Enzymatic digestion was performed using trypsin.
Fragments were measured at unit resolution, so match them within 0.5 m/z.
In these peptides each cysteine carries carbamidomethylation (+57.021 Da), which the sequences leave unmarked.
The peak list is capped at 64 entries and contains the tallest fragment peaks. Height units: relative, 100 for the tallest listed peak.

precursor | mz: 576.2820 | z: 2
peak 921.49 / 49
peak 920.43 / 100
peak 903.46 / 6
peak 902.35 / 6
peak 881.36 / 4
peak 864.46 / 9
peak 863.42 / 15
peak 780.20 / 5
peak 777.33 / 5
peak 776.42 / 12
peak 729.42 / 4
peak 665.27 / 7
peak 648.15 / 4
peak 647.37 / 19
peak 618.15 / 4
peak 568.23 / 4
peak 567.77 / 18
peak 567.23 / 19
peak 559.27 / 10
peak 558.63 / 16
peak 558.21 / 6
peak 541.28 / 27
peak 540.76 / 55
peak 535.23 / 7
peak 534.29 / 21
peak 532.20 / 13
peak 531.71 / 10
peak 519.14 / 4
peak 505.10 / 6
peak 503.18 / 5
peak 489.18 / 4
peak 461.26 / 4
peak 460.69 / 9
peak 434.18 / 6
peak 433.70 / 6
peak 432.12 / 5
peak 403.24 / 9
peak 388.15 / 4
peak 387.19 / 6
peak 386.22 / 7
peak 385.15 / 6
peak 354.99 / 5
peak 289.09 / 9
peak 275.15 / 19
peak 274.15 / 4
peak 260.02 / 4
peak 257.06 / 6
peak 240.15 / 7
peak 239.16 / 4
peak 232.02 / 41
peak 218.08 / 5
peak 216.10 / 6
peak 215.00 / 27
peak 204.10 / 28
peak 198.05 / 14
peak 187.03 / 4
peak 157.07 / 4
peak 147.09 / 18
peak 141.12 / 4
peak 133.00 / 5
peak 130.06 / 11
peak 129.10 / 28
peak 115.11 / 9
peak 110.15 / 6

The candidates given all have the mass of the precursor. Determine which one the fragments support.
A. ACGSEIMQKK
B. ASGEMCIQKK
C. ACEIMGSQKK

A; ACGSEIMQKK. Matched b and y fragment ions: 16 for A, 6 for B and 9 for C.

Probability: 99%
Ion assignments:
  147.09 y1+ +K
  275.15 y2+ +K
  403.24 y3+ +Q
  534.29 y4+ +M
  647.37 y5+ +I
  776.42 y6+ +E
  863.42 y7+ +S
  920.43 y8+ +G
  460.69 y8++
  540.76 y9++ +C
  232.02 b2+ +AC
  289.09 b3+ +G
  505.10 b5+ +SE
  618.15 b6+ +I
  129.10 y1-H2O+
  385.15 y3-H2O+
  386.22 y3-NH3+
  902.35 y8-H2O+
  531.71 y9-H2O++
  215.00 b2-NH3+
  204.10 a2+
  567.23 precursor-H2O++
  535.23 y4+ iso1
  777.33 y6+ iso1
  864.46 y7+ iso1
  921.49 y8+ iso1